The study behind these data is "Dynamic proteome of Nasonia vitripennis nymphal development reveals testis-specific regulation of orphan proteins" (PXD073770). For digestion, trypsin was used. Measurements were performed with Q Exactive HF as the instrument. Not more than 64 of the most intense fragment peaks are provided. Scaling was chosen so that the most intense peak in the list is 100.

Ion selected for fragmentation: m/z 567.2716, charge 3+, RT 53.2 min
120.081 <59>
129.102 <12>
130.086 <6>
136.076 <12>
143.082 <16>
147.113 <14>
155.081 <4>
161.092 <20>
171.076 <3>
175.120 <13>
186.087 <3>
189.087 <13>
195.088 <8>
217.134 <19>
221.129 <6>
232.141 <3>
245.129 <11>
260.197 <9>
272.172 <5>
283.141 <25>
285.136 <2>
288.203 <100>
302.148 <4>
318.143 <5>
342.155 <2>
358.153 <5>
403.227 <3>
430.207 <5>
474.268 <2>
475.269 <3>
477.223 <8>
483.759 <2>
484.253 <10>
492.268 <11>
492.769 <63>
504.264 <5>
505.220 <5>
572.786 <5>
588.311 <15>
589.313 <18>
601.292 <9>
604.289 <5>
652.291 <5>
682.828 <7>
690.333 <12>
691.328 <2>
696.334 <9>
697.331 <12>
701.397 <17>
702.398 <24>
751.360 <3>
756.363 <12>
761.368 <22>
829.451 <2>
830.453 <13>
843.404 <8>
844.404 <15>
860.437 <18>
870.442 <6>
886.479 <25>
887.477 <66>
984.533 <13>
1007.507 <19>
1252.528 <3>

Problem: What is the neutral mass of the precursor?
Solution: Subtract 1.00728 from the m/z and multiply the result by 3: 1698.793 Da.

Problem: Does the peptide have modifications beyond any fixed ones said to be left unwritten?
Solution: No, none.

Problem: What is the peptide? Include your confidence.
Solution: STFYGHFVAGEDEIK [99%]

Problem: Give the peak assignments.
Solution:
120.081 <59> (immonium F)
129.102 <12> (y1-H2O)
130.086 <6> (y1-NH3)
136.076 <12> (immonium Y)
143.082 <16> (?)
147.113 <14> (y1)
155.081 <4> (?)
161.092 <20> (a2)
171.076 <3> (b2-H2O)
175.120 <13> (?)
186.087 <3> (?)
189.087 <13> (b2)
195.088 <8> (?)
217.134 <19> (?)
221.129 <6> (?)
232.141 <3> (?)
245.129 <11> (?)
260.197 <9> (y2)
272.172 <5> (?)
283.141 <25> (?)
285.136 <2> (?)
288.203 <100> (?)
302.148 <4> (?)
318.143 <5> (b3-H2O)
342.155 <2> (internal-GHF)
358.153 <5> (internal-YGH)
403.227 <3> (?)
430.207 <5> (?)
474.268 <2> (?)
475.269 <3> (?)
477.223 <8> (?)
483.759 <2> (?)
484.253 <10> (?)
492.268 <11> (?)
492.769 <63> (?)
504.264 <5> (y4)
505.220 <5> (internal-FYGH)
572.786 <5> (y10 2+)
588.311 <15> (?)
589.313 <18> (?)
601.292 <9> (y11 2+)
604.289 <5> (?)
652.291 <5> (?)
682.828 <7> (y12 2+)
690.333 <12> (y6)
691.328 <2> (?)
696.334 <9> (?)
697.331 <12> (?)
701.397 <17> (?)
702.398 <24> (?)
751.360 <3> (?)
756.363 <12> (y13 2+)
761.368 <22> (y7)
829.451 <2> (?)
830.453 <13> (?)
843.404 <8> (y8-NH3)
844.404 <15> (?)
860.437 <18> (y8)
870.442 <6> (?)
886.479 <25> (?)
887.477 <66> (?)
984.533 <13> (?)
1007.507 <19> (y9)
1252.528 <3> (?)
Probably co-isolated: FPGQLNADLR, charge 2, m/z 565.80; its peaks: y1 175.120, b2 245.129, y2 288.203, b3 302.148, y3 403.227, b4 430.207, y4 474.268, y5 588.311, y6 701.397, y7 829.451, y8 886.479